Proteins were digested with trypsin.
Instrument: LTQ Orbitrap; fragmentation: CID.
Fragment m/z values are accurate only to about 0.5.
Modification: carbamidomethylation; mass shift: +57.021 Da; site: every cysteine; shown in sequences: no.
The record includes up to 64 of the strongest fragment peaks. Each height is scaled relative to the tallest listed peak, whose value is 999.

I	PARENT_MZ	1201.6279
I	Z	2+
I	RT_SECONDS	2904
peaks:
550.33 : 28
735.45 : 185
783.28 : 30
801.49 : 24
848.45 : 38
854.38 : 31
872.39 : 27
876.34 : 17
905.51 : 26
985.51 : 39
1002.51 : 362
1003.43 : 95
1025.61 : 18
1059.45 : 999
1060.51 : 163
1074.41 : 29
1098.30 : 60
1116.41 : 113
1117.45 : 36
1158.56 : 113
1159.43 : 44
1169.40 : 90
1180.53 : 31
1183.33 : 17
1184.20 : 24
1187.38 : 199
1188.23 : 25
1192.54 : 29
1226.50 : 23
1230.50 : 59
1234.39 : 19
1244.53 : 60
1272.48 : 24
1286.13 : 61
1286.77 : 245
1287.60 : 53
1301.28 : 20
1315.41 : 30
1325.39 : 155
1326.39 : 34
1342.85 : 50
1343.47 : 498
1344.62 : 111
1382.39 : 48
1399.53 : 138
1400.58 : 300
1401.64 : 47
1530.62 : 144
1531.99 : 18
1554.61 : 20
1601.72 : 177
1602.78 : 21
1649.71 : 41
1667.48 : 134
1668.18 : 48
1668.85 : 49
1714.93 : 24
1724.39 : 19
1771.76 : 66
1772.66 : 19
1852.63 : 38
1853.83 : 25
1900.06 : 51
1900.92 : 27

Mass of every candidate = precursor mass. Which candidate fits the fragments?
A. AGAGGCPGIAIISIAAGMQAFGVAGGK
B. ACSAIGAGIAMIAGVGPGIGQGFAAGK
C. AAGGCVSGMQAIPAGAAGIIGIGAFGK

The peptide is ACSAIGAGIAMIAGVGPGIGQGFAAGK (B). Match counts for b and y ions: 0 for A, 25 for B and 4 for C.

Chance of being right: 99%
Peaks accounted for:
- y6, 550.33
- y8, 735.45
- y9, 848.45
- y10, 905.51
- y11, 1002.51
- y12, 1059.45
- y13, 1158.56
- y15, 1286.77
- y16, 1399.53
- y17, 1530.62
- y18, 1601.72
- y19, 1714.93
- y20, 1771.76
- y22, 1900.06
- b10, 872.39
- b12, 1116.41
- b13, 1187.38
- b14, 1244.53
- b15, 1343.47
- b16, 1400.58
- b18, 1554.61
- b19, 1667.48
- b21, 1852.63
- b9-H2O, 783.28
- b10-H2O, 854.38
- b12-H2O, 1098.30
- b13-H2O, 1169.40
- b14-H2O, 1226.50
- b15-H2O, 1325.39
- b19-H2O, 1649.71
- parent-H2O++, 1192.54
- y12 M+1, 1060.51
- b12 M+1, 1117.45
- b13 M+1, 1188.23
- y15 M+1, 1287.60
- b15-H2O M+1, 1326.39
- b15 M+1, 1344.62
- b16 M+1, 1401.64
- y18 M+1, 1602.78
- y20 M+1, 1772.66
- y22 M+1, 1900.92